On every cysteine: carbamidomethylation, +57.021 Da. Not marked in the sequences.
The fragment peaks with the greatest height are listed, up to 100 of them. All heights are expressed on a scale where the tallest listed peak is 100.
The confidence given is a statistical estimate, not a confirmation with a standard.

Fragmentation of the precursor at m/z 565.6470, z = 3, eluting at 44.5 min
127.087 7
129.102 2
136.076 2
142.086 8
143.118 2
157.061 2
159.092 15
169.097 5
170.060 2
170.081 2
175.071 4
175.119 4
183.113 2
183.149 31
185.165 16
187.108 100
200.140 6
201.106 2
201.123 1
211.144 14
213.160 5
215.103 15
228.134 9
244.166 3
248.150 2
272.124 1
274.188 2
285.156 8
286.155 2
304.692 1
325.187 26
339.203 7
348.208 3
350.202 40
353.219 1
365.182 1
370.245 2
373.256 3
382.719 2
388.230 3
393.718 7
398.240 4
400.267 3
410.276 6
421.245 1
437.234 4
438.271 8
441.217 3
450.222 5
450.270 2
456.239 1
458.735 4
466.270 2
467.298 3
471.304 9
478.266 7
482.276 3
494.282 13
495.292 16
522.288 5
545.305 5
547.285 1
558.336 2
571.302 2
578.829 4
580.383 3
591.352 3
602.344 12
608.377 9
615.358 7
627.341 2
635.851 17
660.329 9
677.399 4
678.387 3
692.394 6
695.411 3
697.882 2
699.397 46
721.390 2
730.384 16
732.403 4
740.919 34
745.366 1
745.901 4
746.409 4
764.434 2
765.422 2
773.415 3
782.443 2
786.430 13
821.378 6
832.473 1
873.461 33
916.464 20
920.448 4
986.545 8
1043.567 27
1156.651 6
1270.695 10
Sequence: DVPINLGISSPMARPK
Confidence: confident
Molecular formula: C74H127N21O22S
Mass error: +0.4 ppm
Intensity explained: 70%
Backbone bonds with an ion: 13 of 15
Source protein: Phosphoglycerate mutase (gpmB, P72649)
Position in protein: 174-189
Neutral mass: 1693.919 Da
Order not fixed by the main ion series: D1-V2, P15-K16
Assignments: y1-H2O (129.102) | internal SS-H2O (157.061) | internal SS (175.071) | internal IS-H2O (183.113) | internal PI-CO (183.149) | a2 (187.108) | internal IN-CO (200.140) | internal IS (201.123) | internal PI (211.144) | b2 (215.103) | internal IN (228.134) | y2 (244.166) | internal SSP (272.124) | internal NLG (285.156) | internal PIN (325.187) | y6²⁺ (350.202) | y7²⁺ (393.718) | internal INLG (398.240) | y3 (400.267) | y8²⁺ (437.234) | internal PINL (438.271) | internal PMAR (456.239) | y4 (471.304) | y14³⁺ (494.282) | internal PINLG (495.292) | y10²⁺ (522.288) | y11²⁺ (578.829) | y5 (602.344) | internal PINLGI (608.377) | y12-NH3²⁺ (627.341) | y12²⁺ (635.851) | y13²⁺ (692.394) | y6 (699.397) | y14-NH3²⁺ (732.403) | y14²⁺ (740.919) | y7 (786.430) | y8 (873.461) | y9 (986.545) | y10 (1043.567) | y11 (1156.651) | y12 (1270.695)

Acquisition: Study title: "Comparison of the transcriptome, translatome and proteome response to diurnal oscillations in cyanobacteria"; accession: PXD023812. In terms of species, the sample is from Synechocystis sp. PCC 6803 substr. GT-I. Sample details: strain: PCC 6803 substrain GT-I; material: cells; medium: BG-11; setting: turbidostat photobioreactor, artificial day-night light regime, 7% CO2. Protein cleavage by trypsin. MS/MS on Q Exactive HF, fragmentation by HCD.